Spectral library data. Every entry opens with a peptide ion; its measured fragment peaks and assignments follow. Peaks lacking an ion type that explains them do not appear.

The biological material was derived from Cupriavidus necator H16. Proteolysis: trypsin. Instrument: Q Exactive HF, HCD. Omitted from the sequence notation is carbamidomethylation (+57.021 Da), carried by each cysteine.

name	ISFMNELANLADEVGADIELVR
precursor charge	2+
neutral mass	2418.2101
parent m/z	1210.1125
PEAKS
peak_mz 175.1190, RelativeIntensity 16, annotation y1
peak_mz 244.0927, RelativeIntensity 8, annotation int NE
peak_mz 246.0908, RelativeIntensity 4, annotation int MN
peak_mz 274.1874, RelativeIntensity 7, annotation y2
peak_mz 330.1811, RelativeIntensity 16, annotation b3-H2O
peak_mz 348.1916, RelativeIntensity 9, annotation b3
peak_mz 357.1765, RelativeIntensity 10, annotation int NEL
peak_mz 375.1333, RelativeIntensity 7, annotation int MNE
peak_mz 387.2713, RelativeIntensity 13, annotation y3
peak_mz 393.1591, RelativeIntensity 4, annotation int FMN
peak_mz 428.2155, RelativeIntensity 3, annotation int NELA
peak_mz 480.1908, RelativeIntensity 4, annotation int SFMN
peak_mz 488.2178, RelativeIntensity 5, annotation int MNEL
peak_mz 516.3137, RelativeIntensity 13, annotation y4
peak_mz 522.2023, RelativeIntensity 4, annotation int FMNE
peak_mz 576.2469, RelativeIntensity 6, annotation b5-NH3
peak_mz 593.2758, RelativeIntensity 4, annotation b5
peak_mz 629.3980, RelativeIntensity 28, annotation y5
peak_mz 694.3224, RelativeIntensity 4, annotation a6
peak_mz 704.3060, RelativeIntensity 10, annotation b6-H2O
peak_mz 705.2915, RelativeIntensity 16, annotation b6-NH3
peak_mz 722.3174, RelativeIntensity 16, annotation b6
peak_mz 744.4253, RelativeIntensity 15, annotation y6
peak_mz 815.4628, RelativeIntensity 10, annotation y7
peak_mz 818.3754, RelativeIntensity 6, annotation b7-NH3
peak_mz 835.4024, RelativeIntensity 7, annotation b7
peak_mz 872.4836, RelativeIntensity 67, annotation y8
peak_mz 888.4260, RelativeIntensity 3, annotation b8-H2O
peak_mz 889.4139, RelativeIntensity 5, annotation b8-NH3
peak_mz 906.4394, RelativeIntensity 6, annotation b8
peak_mz 971.5528, RelativeIntensity 27, annotation y9
peak_mz 1002.4714, RelativeIntensity 4, annotation b9-H2O
peak_mz 1003.4575, RelativeIntensity 8, annotation b9-NH3
peak_mz 1020.4810, RelativeIntensity 11, annotation b9
peak_mz 1082.5856, RelativeIntensity 6, annotation y10-H2O
peak_mz 1100.5967, RelativeIntensity 27, annotation y10
peak_mz 1116.5410, RelativeIntensity 6, annotation b10-NH3
peak_mz 1133.5654, RelativeIntensity 16, annotation b10
peak_mz 1215.6222, RelativeIntensity 50, annotation y11
peak_mz 1268.6530, RelativeIntensity 3, annotation y12-H2O
peak_mz 1286.6593, RelativeIntensity 100, annotation y12
peak_mz 1399.7440, RelativeIntensity 36, annotation y13
peak_mz 1496.7605, RelativeIntensity 7, annotation y14-NH3
peak_mz 1513.7858, RelativeIntensity 67, annotation y14
peak_mz 1567.8003, RelativeIntensity 6, annotation y15-NH3
peak_mz 1584.8236, RelativeIntensity 71, annotation y15
peak_mz 1680.8884, RelativeIntensity 3, annotation y16-NH3
peak_mz 1697.9073, RelativeIntensity 29, annotation y16
peak_mz 1826.9502, RelativeIntensity 11, annotation y17
peak_mz 1940.9940, RelativeIntensity 12, annotation y18
P(correct): 0.99

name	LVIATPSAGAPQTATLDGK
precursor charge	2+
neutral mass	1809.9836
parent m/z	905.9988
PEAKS
peak_mz 129.1024, RelativeIntensity 9, annotation y1-H2O
peak_mz 185.1649, RelativeIntensity 13, annotation a2
peak_mz 204.1345, RelativeIntensity 5, annotation y2
peak_mz 213.1600, RelativeIntensity 35, annotation b2
peak_mz 268.1654, RelativeIntensity 13, annotation int IAT-H2O
peak_mz 284.1970, RelativeIntensity 5, annotation int VIA
peak_mz 286.1758, RelativeIntensity 17, annotation int IAT
peak_mz 319.1609, RelativeIntensity 4, annotation y3
peak_mz 326.2435, RelativeIntensity 15, annotation b3
peak_mz 385.2442, RelativeIntensity 19, annotation int VIAT
peak_mz 397.2814, RelativeIntensity 16, annotation b4
peak_mz 533.2930, RelativeIntensity 4, annotation y5
peak_mz 657.3376, RelativeIntensity 16, annotation y14(2+)
peak_mz 930.4890, RelativeIntensity 33, annotation y9
peak_mz 1058.5448, RelativeIntensity 16, annotation y11
peak_mz 1129.5869, RelativeIntensity 5, annotation y12
peak_mz 1216.6135, RelativeIntensity 10, annotation y13
peak_mz 1295.6544, RelativeIntensity 9, annotation y14-H2O
peak_mz 1313.6705, RelativeIntensity 100, annotation y14
peak_mz 1414.7202, RelativeIntensity 12, annotation y15
peak_mz 1485.7424, RelativeIntensity 12, annotation y16
P(correct): 0.99

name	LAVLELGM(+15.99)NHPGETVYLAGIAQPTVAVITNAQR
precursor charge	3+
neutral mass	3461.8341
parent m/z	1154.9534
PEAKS
peak_mz 242.1498, RelativeIntensity 5, annotation int LAG
peak_mz 284.1969, RelativeIntensity 7, annotation b3
peak_mz 313.1868, RelativeIntensity 3, annotation int IAQ
peak_mz 369.2134, RelativeIntensity 3, annotation int PTVA
peak_mz 413.2391, RelativeIntensity 3, annotation int AVLE
peak_mz 488.2569, RelativeIntensity 3, annotation y4
peak_mz 526.3237, RelativeIntensity 6, annotation b5
peak_mz 585.3358, RelativeIntensity 5, annotation y11(2+)
peak_mz 589.3033, RelativeIntensity 8, annotation y5
peak_mz 639.4077, RelativeIntensity 4, annotation b6
peak_mz 640.3597, RelativeIntensity 4, annotation y12-H2O(2+)
peak_mz 702.3893, RelativeIntensity 12, annotation y6
peak_mz 739.8694, RelativeIntensity 3, annotation b14(2+)
peak_mz 780.3967, RelativeIntensity 3, annotation b15-H2O(2+)
peak_mz 780.8994, RelativeIntensity 4, annotation b15-H2O(2+) M+1
peak_mz 789.4034, RelativeIntensity 5, annotation b15(2+)
peak_mz 801.4587, RelativeIntensity 7, annotation y7
peak_mz 862.4278, RelativeIntensity 2, annotation b16-NH3(2+)
peak_mz 870.9354, RelativeIntensity 11, annotation b16(2+)
peak_mz 872.4998, RelativeIntensity 14, annotation y8
peak_mz 927.4771, RelativeIntensity 5, annotation b17(2+)
peak_mz 962.9944, RelativeIntensity 3, annotation b18(2+)
peak_mz 971.5665, RelativeIntensity 4, annotation y9
peak_mz 983.0004, RelativeIntensity 3, annotation b19-NH3(2+)
peak_mz 991.5072, RelativeIntensity 6, annotation b19(2+)
peak_mz 1072.6118, RelativeIntensity 5, annotation y10
peak_mz 1094.5671, RelativeIntensity 4, annotation b10
peak_mz 1151.6543, RelativeIntensity 2, annotation y11-H2O
peak_mz 1152.6533, RelativeIntensity 3, annotation y11-H2O M+1
peak_mz 1169.6643, RelativeIntensity 100, annotation y11
peak_mz 1280.7029, RelativeIntensity 5, annotation y12-NH3
peak_mz 1297.7235, RelativeIntensity 25, annotation y12
peak_mz 1351.7434, RelativeIntensity 4, annotation y13-NH3
peak_mz 1368.7600, RelativeIntensity 32, annotation y13
peak_mz 1481.8488, RelativeIntensity 3, annotation y14
peak_mz 1538.8671, RelativeIntensity 11, annotation y15
peak_mz 1577.8009, RelativeIntensity 6, annotation b15
peak_mz 1609.9069, RelativeIntensity 5, annotation y16
peak_mz 1610.9078, RelativeIntensity 6, annotation y16 M+1
peak_mz 1740.8649, RelativeIntensity 5, annotation b16
peak_mz 1853.9481, RelativeIntensity 4, annotation b17
peak_mz 1924.9865, RelativeIntensity 4, annotation b18
peak_mz 1982.0073, RelativeIntensity 3, annotation b19
peak_mz 2095.0906, RelativeIntensity 3, annotation b20
peak_mz 2096.0947, RelativeIntensity 4, annotation b20 M+1
peak_mz 2166.1331, RelativeIntensity 3, annotation b21
peak_mz 2294.1877, RelativeIntensity 3, annotation b22
peak_mz 2295.1863, RelativeIntensity 4, annotation b22 M+1
P(correct): 0.98

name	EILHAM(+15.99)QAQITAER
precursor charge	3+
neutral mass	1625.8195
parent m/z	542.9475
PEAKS
peak_mz 158.0925, RelativeIntensity 6, annotation y1-NH3
peak_mz 175.1193, RelativeIntensity 30, annotation y1
peak_mz 200.1036, RelativeIntensity 10, annotation int QA
peak_mz 209.1039, RelativeIntensity 5, annotation int HA
peak_mz 215.1394, RelativeIntensity 24, annotation a2
peak_mz 225.1239, RelativeIntensity 5, annotation b2-H2O
peak_mz 243.1346, RelativeIntensity 5, annotation b2
peak_mz 251.1503, RelativeIntensity 9, annotation int LH
peak_mz 287.1350, RelativeIntensity 5, annotation y2-NH3
peak_mz 304.1619, RelativeIntensity 7, annotation y2
peak_mz 347.1732, RelativeIntensity 13, annotation b6-H2O(2+)
peak_mz 350.1935, RelativeIntensity 6, annotation y6-H2O(2+)
peak_mz 375.1987, RelativeIntensity 20, annotation y3
peak_mz 411.2030, RelativeIntensity 11, annotation b7-H2O(2+)
peak_mz 420.2081, RelativeIntensity 8, annotation b7(2+)
peak_mz 446.7209, RelativeIntensity 12, annotation b8-H2O(2+)
peak_mz 455.7278, RelativeIntensity 7, annotation b8(2+)
peak_mz 475.2673, RelativeIntensity 10, annotation b4-H2O
peak_mz 476.2464, RelativeIntensity 100, annotation y4
peak_mz 546.3046, RelativeIntensity 19, annotation b5-H2O
peak_mz 564.3141, RelativeIntensity 6, annotation b5
peak_mz 589.3307, RelativeIntensity 89, annotation y5
peak_mz 693.3384, RelativeIntensity 25, annotation b6-H2O
peak_mz 699.3810, RelativeIntensity 3, annotation y6-H2O
peak_mz 700.3622, RelativeIntensity 26, annotation y6-NH3
peak_mz 711.3547, RelativeIntensity 12, annotation b6
peak_mz 717.3890, RelativeIntensity 63, annotation y6
peak_mz 788.4275, RelativeIntensity 11, annotation y7
peak_mz 821.3981, RelativeIntensity 25, annotation b7-H2O
peak_mz 839.4058, RelativeIntensity 16, annotation b7
peak_mz 892.4415, RelativeIntensity 9, annotation b8-H2O
peak_mz 910.4460, RelativeIntensity 12, annotation b8
peak_mz 1020.4934, RelativeIntensity 7, annotation b9-H2O
peak_mz 1038.5057, RelativeIntensity 12, annotation b9
P(correct): 0.99

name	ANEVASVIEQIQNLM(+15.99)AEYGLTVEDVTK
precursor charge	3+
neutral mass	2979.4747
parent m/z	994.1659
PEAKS
peak_mz 219.0799, RelativeIntensity 11, annotation int M(+15.99)A
peak_mz 242.1499, RelativeIntensity 9, annotation int QI
peak_mz 244.0921, RelativeIntensity 10, annotation int NE
peak_mz 248.1605, RelativeIntensity 21, annotation y2
peak_mz 258.1086, RelativeIntensity 8, annotation int EQ
peak_mz 298.1033, RelativeIntensity 11, annotation b3-NH3
peak_mz 315.1298, RelativeIntensity 64, annotation b3
peak_mz 343.1612, RelativeIntensity 15, annotation int NEV
peak_mz 347.2288, RelativeIntensity 11, annotation y3
peak_mz 348.1223, RelativeIntensity 10, annotation int M(+15.99)AE
peak_mz 353.1820, RelativeIntensity 8, annotation int IEQ-H2O
peak_mz 356.1927, RelativeIntensity 12, annotation int IQN
peak_mz 371.1915, RelativeIntensity 18, annotation int IEQ
peak_mz 375.1696, RelativeIntensity 8, annotation int NLM(+15.99)
peak_mz 397.1718, RelativeIntensity 16, annotation b4-NH3
peak_mz 414.1982, RelativeIntensity 32, annotation b4
peak_mz 462.2558, RelativeIntensity 25, annotation y4
peak_mz 468.2087, RelativeIntensity 8, annotation b5-NH3
peak_mz 485.2365, RelativeIntensity 18, annotation b5
peak_mz 554.2557, RelativeIntensity 10, annotation b6-H2O
peak_mz 572.2673, RelativeIntensity 13, annotation b6
peak_mz 591.2984, RelativeIntensity 38, annotation y5
peak_mz 653.3250, RelativeIntensity 32, annotation b7-H2O
peak_mz 654.3148, RelativeIntensity 16, annotation b7-NH3
peak_mz 671.3349, RelativeIntensity 19, annotation b7
peak_mz 690.3668, RelativeIntensity 30, annotation y6
peak_mz 766.4094, RelativeIntensity 10, annotation b8-H2O
peak_mz 767.3991, RelativeIntensity 9, annotation b8-NH3
peak_mz 784.4219, RelativeIntensity 12, annotation b8
peak_mz 791.4146, RelativeIntensity 61, annotation y7
peak_mz 904.4985, RelativeIntensity 23, annotation y8
peak_mz 904.9411, RelativeIntensity 8, annotation y16-H2O(2+)
peak_mz 913.4658, RelativeIntensity 9, annotation b9
peak_mz 961.5209, RelativeIntensity 100, annotation y9
peak_mz 1041.5204, RelativeIntensity 14, annotation b10
peak_mz 1124.5840, RelativeIntensity 91, annotation y10
peak_mz 1154.6107, RelativeIntensity 14, annotation b11
peak_mz 1253.6271, RelativeIntensity 44, annotation y11
peak_mz 1324.6642, RelativeIntensity 71, annotation y12
peak_mz 1407.6992, RelativeIntensity 16, annotation y13-CH4SO
peak_mz 1471.6992, RelativeIntensity 45, annotation y13
peak_mz 1509.7893, RelativeIntensity 7, annotation b14
peak_mz 1584.7830, RelativeIntensity 14, annotation y14
peak_mz 1698.8271, RelativeIntensity 19, annotation y15
peak_mz 1826.8948, RelativeIntensity 10, annotation y16
P(correct): 0.99

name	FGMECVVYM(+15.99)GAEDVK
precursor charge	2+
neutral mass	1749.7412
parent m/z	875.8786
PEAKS
peak_mz 129.1024, RelativeIntensity 16, annotation y1-H2O
peak_mz 130.0865, RelativeIntensity 14, annotation y1-NH3
peak_mz 136.0758, RelativeIntensity 11, annotation immonium Y
peak_mz 147.1127, RelativeIntensity 24, annotation y1
peak_mz 205.0975, RelativeIntensity 28, annotation b2
peak_mz 246.1811, RelativeIntensity 28, annotation y2
peak_mz 336.1378, RelativeIntensity 25, annotation b3
peak_mz 361.2079, RelativeIntensity 15, annotation y3
peak_mz 421.1217, RelativeIntensity 15, annotation int MEC
peak_mz 465.1801, RelativeIntensity 22, annotation b4
peak_mz 490.2505, RelativeIntensity 15, annotation y4
peak_mz 618.3100, RelativeIntensity 43, annotation y6
peak_mz 625.2111, RelativeIntensity 14, annotation b5
peak_mz 696.2870, RelativeIntensity 11, annotation a6
peak_mz 701.3463, RelativeIntensity 20, annotation y7-CH4SO
peak_mz 724.2801, RelativeIntensity 18, annotation b6
peak_mz 765.3451, RelativeIntensity 36, annotation y7
peak_mz 823.3467, RelativeIntensity 11, annotation b7
peak_mz 864.4099, RelativeIntensity 45, annotation y8-CH4SO
peak_mz 928.4088, RelativeIntensity 100, annotation y8
peak_mz 963.4790, RelativeIntensity 57, annotation y9-CH4SO
peak_mz 1027.4768, RelativeIntensity 99, annotation y9
peak_mz 1062.5474, RelativeIntensity 24, annotation y10-CH4SO
peak_mz 1126.5460, RelativeIntensity 43, annotation y10
peak_mz 1222.5759, RelativeIntensity 29, annotation y11-CH4SO
peak_mz 1286.5779, RelativeIntensity 44, annotation y11
peak_mz 1415.6184, RelativeIntensity 17, annotation y12
P(correct): 0.99